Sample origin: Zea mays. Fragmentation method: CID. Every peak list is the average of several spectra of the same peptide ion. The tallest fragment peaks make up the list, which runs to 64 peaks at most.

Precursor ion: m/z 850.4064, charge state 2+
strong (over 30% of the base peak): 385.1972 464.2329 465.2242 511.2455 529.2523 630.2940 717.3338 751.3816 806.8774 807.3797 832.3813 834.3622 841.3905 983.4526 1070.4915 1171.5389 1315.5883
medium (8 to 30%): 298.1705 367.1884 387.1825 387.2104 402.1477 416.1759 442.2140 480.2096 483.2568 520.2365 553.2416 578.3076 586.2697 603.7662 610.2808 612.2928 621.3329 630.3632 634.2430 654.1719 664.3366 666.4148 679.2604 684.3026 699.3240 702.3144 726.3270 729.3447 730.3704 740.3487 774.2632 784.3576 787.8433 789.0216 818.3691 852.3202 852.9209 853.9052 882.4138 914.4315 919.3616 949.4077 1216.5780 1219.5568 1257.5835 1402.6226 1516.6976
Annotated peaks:
298.1705,b3
367.1884,b4-H2O
385.1972,b4
442.2140,b5
464.2329,y4
511.2455,b6-H2O
529.2523,b6
586.2697,y11++
612.2928,b7-H2O
630.2940,b7
664.3366,y6
699.3240,b8-H2O
717.3338,b8
751.3816,y7
806.8774,y16++
807.3797,y16++ M+1
818.3691,b9
841.3905,prec-H2O++
882.4138,y8
949.4077,b10
983.4526,y9
1070.4915,y10
1171.5389,y11
1315.5883,y13
1402.6226,y14
Proposed sequence: SPLSGSTSTMSSLSETK (confident, 99%)
Modifications: none
Molecular formula: C68H118N18O30S
Calculated mass: 1698.7982 Da
Stretches of unproven order: P2-L3, S12-L13, S14-K17